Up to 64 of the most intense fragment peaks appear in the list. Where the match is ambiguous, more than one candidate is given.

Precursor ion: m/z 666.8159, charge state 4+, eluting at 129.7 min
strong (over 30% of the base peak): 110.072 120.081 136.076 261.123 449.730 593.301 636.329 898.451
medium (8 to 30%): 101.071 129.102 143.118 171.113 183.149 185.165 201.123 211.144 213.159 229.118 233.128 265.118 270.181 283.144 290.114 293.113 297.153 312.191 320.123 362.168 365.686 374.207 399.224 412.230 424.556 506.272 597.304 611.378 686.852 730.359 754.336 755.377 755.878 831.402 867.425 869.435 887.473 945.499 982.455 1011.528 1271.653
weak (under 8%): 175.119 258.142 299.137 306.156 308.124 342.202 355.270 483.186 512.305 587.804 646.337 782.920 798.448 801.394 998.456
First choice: GSYYEYFGDPLTPYLPAHPSSFR
How sure: 90%
Chemical formula: C127H170N28O36
Theoretical neutral mass: 2663.2333 Da
Precursor error: +0.5 ppm
Intensity explained: 70%
Protein: Aminopeptidase NAALADL1 (Naaladl1, Q7M758)
Protein positions: 252-274
Organism: Mus musculus
Neutral mass: 2663.234 Da
Marked peaks: 175.119 y1 | 593.301 y5 | 297.153 y5^2+ | 730.359 y6 | 365.686 y6^2+ | 801.394 y7 | 898.451 y8 | 449.730 y8^2+ | 1011.528 y9 | 506.272 y9^2+ | 587.804 y10^2+ | 1271.653 y11 | 636.329 y11^2+ | 424.556 y11^3+ | 686.852 y12^2+ | 308.124 b3 | 782.920 y14-18^2+ | 869.435 y16-17^2+ | 290.114 b3-18 | 183.149 internal-PL-28 | 211.144 internal-PL | 233.128 internal-PY-28 | 261.123 internal-PY | 265.118 internal-YE-28 | 293.113 internal-YE | 306.156 internal-PAH | 312.191 internal-PLT | 320.123 internal-FGD | 362.168 internal-TPY | 374.207 internal-PYL | 483.186 internal-YFGD | 110.072 imm. H | 120.081 imm. F | 136.076 imm. Y
Probable co-eluting peptide: LVGILDILDEENRLPQPSDQHFTSVVHQK/5 at m/z 666.35, with 213.159 b2 | 270.181 b3 | 412.230 y3 | 611.378 b6 | 798.448 y7

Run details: Material from Mus musculus was analysed. Sample details: genotype: wild type; material: intestine; extract: integral membrane fraction (carbonate-extracted); time: adult. Digestion enzyme: trypsin.